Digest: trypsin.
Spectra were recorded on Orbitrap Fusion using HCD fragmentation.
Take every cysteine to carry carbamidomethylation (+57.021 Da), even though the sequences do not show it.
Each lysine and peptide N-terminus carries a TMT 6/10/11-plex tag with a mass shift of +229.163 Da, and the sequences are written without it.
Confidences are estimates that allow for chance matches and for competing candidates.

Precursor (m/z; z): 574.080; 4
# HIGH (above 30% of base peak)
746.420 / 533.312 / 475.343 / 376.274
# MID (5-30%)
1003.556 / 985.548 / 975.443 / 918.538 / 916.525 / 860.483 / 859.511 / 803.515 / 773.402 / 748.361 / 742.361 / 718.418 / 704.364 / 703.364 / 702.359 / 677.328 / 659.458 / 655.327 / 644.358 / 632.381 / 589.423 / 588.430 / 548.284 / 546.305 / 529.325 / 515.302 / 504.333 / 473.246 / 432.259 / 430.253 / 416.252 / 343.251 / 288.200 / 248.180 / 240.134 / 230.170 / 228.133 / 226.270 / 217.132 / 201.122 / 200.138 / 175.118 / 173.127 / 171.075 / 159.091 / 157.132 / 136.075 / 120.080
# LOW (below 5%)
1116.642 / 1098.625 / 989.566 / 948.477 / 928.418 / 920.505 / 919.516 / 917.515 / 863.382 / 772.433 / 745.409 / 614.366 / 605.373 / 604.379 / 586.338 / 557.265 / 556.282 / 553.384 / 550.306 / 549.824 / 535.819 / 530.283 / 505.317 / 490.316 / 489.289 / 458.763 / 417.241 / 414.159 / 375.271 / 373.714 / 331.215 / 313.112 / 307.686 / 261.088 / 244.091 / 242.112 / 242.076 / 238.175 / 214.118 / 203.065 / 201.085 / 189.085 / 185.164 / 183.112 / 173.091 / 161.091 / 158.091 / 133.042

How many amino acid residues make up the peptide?
19 residues long.

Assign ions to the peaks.
y1+ at 376.27, y2+ at 475.34, b5+ at 746.42, b3+ at 533.31, tag ion at 230.17, b4+ at 632.38, y3+ at 588.43, b8-H2O+ at 985.55, y4+ at 659.46, b3-H2O+ at 515.30, b6+ at 859.51, b8+ at 1003.56, int. ST-H2O at 171.08, int. TV-CO at 173.13, y6+ at 803.52, int. NI-CO at 200.14, int. NI at 228.13, y7+ at 918.54, int. TV at 201.12, b7+ at 916.53, b2+ at 432.26, b4-H2O+ at 614.37, int. ST at 189.09, b1+ at 331.22, a3+ at 505.32, y8+ at 989.57, int. TA at 173.09, b9-H2O+ at 1098.63, int. TV-H2O at 183.11, int. VN at 214.12, int. ADG at 244.09, int. ST-CO at 161.09, b9+ at 1116.64, y2++ at 238.18

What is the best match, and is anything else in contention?
1. TTTVNIGSISTADGSALVK (very strong, 99%)